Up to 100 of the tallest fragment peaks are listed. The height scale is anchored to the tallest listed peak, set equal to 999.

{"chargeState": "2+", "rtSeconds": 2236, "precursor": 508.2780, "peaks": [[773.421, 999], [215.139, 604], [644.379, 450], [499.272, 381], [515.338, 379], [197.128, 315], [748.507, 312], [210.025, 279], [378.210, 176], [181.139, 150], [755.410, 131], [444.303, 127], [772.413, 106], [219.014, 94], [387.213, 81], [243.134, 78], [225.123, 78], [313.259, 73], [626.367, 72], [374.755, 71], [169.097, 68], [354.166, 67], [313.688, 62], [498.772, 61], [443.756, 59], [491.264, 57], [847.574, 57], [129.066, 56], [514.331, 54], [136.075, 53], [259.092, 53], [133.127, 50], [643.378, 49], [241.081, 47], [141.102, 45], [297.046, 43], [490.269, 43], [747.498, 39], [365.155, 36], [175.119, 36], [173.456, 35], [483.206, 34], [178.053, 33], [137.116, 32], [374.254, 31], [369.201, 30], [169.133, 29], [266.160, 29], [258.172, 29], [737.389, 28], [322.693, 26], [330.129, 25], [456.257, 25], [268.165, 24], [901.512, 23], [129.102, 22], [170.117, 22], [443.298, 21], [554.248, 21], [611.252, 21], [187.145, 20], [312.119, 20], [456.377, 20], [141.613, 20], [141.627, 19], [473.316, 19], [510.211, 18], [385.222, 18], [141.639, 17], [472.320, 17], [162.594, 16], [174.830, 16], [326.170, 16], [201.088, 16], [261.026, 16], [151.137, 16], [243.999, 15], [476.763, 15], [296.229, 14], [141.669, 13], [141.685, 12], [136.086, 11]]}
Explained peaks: {"y1": 181.139, "y2": 313.259, "y3": 444.303, "y4": 515.338, "y4++": 258.172, "y5": 644.379, "y5++": 322.693, "y6": 773.421, "y6++": 387.213, "y7++": 443.756, "b2": 243.134, "y2-NH3": 296.229, "y5-H2O": 626.367, "y5-H2O++": 313.688, "y6-H2O": 755.410, "y6-H2O++": 378.210, "b2-H2O": 225.123, "b3-H2O": 354.166, "b4-H2O": 483.206, "b5-H2O": 554.248, "a2": 215.139, "precursor-H2O++": 499.272, "internal EA": 201.088, "internal EE-H2O": 241.081, "internal EE": 259.092, "internal EEA-H2O": 312.119, "internal EEA": 330.129}
Sequence: EIEEAMK(+4)R(+6), probability 99%
Elemental formula: C35[13C]6H68[2H]4N12O15S
Calculated mass: 1014.5413 Da
Error: +0.1 ppm
Intensity explained: 62%
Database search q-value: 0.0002
Source protein: Serine/arginine-rich splicing factor 11 (SRSF11, Q05519)
Location: 218-225
Observed mass: 1014.541 Da
Order taken from the database: none

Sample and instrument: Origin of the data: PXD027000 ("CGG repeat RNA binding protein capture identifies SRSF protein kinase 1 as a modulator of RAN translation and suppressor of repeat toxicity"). This one is from Homo sapiens. Recorded for this sample: strain: HEK293T; material: cells; extract: FLAG pull-down of PP7-tagged RNA. For digestion, trypsin was used. Recorded with HCD fragmentation (instrument: Orbitrap Fusion).